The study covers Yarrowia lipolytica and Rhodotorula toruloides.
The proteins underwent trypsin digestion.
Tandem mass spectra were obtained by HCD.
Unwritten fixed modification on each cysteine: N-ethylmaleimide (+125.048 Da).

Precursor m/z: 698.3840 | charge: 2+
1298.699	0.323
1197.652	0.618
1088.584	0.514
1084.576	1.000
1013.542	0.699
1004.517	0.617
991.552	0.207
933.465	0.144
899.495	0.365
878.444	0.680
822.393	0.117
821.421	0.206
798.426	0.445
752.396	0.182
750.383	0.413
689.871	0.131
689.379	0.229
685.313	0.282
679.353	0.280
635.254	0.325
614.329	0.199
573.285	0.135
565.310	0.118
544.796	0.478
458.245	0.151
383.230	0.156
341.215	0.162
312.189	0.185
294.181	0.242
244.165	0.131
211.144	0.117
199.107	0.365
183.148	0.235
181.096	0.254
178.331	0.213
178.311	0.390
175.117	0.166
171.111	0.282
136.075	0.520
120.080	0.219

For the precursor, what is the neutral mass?
1394.753 Da, from (m/z − 1.00728) × 2.

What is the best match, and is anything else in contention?
PTIANTLAYIYR [0.99]

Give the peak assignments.
136.075 imm Y, 171.111 a2, 175.117 y1, 181.096 b2-H2O, 199.107 b2, 294.181 b3-H2O, 312.189 b3, 383.230 b4, 614.329 y4, 689.379 precursor-H2O^2, 689.871 precursor-NH3^2, 899.495 y7, 1013.542 y8, 1084.576 y9, 1197.652 y10, 1298.699 y11